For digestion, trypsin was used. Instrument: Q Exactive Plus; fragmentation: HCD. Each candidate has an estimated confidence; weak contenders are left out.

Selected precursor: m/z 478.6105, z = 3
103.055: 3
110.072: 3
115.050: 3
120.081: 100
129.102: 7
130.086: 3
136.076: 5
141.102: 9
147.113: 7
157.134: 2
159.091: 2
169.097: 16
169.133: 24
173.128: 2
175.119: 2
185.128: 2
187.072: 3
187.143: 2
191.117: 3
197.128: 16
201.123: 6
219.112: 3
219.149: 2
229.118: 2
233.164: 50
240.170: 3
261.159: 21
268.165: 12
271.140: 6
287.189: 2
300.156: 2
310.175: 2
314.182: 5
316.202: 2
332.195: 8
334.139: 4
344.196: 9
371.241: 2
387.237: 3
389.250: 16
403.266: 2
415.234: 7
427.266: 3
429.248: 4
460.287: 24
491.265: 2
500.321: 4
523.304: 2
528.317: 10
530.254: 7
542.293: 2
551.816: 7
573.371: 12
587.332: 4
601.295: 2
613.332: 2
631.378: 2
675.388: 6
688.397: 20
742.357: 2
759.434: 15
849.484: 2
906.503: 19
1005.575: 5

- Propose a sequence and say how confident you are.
  FIAPVFADLAK[+114.0429]K (confidence 0.99)

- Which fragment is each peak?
  120.081,F immonium
129.102,y(1)-H2O
130.086,y(1)-NH3
141.102,internal AP-CO
147.113,y(1)
157.134,internal IA-CO
169.097,internal AP
169.133,internal PV-CO
185.128,internal IA
187.072,internal AD
191.117,internal FA-CO
197.128,internal PV
201.123,internal DL-CO
219.112,internal FA
229.118,internal DL
233.164,a(2)
261.159,b(2)
268.165,internal APV
287.189,y(4)++
300.156,internal ADL
314.182,b(3)-H2O
332.195,b(3)
334.139,internal FAD
344.196,internal PVF
371.241,y(2)-H2O
389.250,y(2)
415.234,internal APVF
427.266,internal LAK[+114.0429]
429.248,b(4)
460.287,y(3)
500.321,a(5)
528.317,b(5)
542.293,internal DLAK[+114.0429]
551.816,y(9)++
573.371,y(4)
587.332,y(10)++
675.388,b(6)
688.397,y(5)
759.434,y(6)
906.503,y(7)
1005.575,y(8)

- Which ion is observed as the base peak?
  Peak m/z 120.081 -> F immonium: the immonium ion of phenylalanine.